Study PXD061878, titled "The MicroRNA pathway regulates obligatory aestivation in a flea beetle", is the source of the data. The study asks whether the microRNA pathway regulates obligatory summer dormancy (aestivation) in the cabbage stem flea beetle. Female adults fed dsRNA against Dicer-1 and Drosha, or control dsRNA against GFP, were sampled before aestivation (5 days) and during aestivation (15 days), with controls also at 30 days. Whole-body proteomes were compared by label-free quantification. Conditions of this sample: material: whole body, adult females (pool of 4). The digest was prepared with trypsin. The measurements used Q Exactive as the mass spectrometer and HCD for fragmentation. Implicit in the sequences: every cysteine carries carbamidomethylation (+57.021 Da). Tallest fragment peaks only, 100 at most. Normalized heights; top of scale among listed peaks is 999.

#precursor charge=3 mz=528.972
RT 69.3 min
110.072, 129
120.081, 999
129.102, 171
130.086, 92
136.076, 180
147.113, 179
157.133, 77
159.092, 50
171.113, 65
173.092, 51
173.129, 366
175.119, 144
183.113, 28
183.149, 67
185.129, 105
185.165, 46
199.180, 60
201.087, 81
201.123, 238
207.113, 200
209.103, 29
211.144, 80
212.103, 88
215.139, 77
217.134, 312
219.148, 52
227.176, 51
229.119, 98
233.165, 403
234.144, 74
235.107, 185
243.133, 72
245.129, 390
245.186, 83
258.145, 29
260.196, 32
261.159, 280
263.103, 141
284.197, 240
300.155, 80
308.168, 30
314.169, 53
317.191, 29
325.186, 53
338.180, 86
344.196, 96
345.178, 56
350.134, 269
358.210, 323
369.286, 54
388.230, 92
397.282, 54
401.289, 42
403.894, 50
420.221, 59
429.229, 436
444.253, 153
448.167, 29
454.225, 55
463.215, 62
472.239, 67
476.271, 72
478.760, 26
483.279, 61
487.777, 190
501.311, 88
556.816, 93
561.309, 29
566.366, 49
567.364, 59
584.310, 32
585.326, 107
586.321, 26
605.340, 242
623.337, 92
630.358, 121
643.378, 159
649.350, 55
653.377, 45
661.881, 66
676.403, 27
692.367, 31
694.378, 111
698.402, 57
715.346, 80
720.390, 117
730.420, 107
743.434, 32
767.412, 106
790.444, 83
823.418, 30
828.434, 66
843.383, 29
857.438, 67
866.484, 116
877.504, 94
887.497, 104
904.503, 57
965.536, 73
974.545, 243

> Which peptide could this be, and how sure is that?
* IAELTGLPFITAPNK 0.99

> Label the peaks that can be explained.
- 147.113: y1 +K
- 261.159: y2 +N
- 358.210: y3 +P
- 643.378: y6 +ITA
- 790.444: y7 +F
- 887.497: y8 +P
- 444.253: y8^2
- 185.129: b2 +IA
- 314.169: b3 +E
- 585.326: b6 +LTG
- 698.402: b7 +L
- 129.102: y1-18
- 130.086: y1-17
- 157.133: a2
- 120.081: Imm-F
Further peaks fit a co-eluting peptide: IDQAAPMLIELAAAR, 3+, precursor 528.29. Ions: y1 175.119, b2 229.119, y3 317.191, y4 388.230, y5 501.311, y6 630.358